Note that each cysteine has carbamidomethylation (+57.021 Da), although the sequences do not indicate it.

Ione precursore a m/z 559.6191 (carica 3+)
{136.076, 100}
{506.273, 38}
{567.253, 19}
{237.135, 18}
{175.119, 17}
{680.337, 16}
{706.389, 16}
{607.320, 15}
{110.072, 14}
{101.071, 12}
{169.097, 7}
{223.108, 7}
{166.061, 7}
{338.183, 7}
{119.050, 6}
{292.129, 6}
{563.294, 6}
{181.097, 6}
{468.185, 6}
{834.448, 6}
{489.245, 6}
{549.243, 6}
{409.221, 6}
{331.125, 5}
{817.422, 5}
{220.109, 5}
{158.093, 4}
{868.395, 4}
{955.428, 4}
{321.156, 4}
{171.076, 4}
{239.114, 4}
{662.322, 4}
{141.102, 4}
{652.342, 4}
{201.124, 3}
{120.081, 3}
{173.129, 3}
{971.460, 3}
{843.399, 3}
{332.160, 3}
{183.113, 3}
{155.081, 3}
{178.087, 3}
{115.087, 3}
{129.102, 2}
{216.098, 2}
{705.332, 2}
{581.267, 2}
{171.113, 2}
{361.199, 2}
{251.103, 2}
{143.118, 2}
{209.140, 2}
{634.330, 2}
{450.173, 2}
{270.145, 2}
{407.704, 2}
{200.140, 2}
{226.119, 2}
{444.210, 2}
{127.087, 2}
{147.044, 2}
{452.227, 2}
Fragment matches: y1+ at 175.119; y3+ at 409.221; y4+ at 506.273; y5+ at 607.320; y6+ at 706.389; y7+ at 834.448; b2+ at 237.135; b3+ at 338.183; b4+ at 452.227; b5+ at 567.253; b6+ at 680.337; b7+ at 843.399; b8+ at 971.460; y1-NH3+ at 158.093; y2-NH3+ at 321.156; y4-NH3+ at 489.245; y7-NH3+ at 817.422; b5-H2O+ at 549.243; b6-H2O+ at 662.322; b6-NH3++ at 332.160; a2+ at 209.140; a6+ at 652.342; internal PA-CO at 141.102; internal PA at 169.097; internal VT-CO at 173.129; internal VT-H2O at 183.113; internal VT at 201.124; internal TN at 216.098; internal HT at 239.114; internal TPA at 270.145; internal YQ at 292.129; internal TND at 331.125; internal TNDI at 444.210; internal HTND at 468.185; imm Q at 101.071; imm H at 110.072; imm Y at 136.076
Likeliest peptide: VHTNDIYQVTPAYR (0.99)
Calculated monoisotopic mass: 1675.8318 Da; Error: +2.2 ppm; Matched intensity: 80%; Cleavages seen: 11 of 13; Taxon: Equus caballus; Precursor neutral mass: 1675.835 Da; Residues whose order the peaks leave open: V1-H2, A12-Y13

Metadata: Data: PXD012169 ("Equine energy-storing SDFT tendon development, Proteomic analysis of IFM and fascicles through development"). The biological material was derived from Equus caballus. The digest was prepared with trypsin. Instrument | Q Exactive.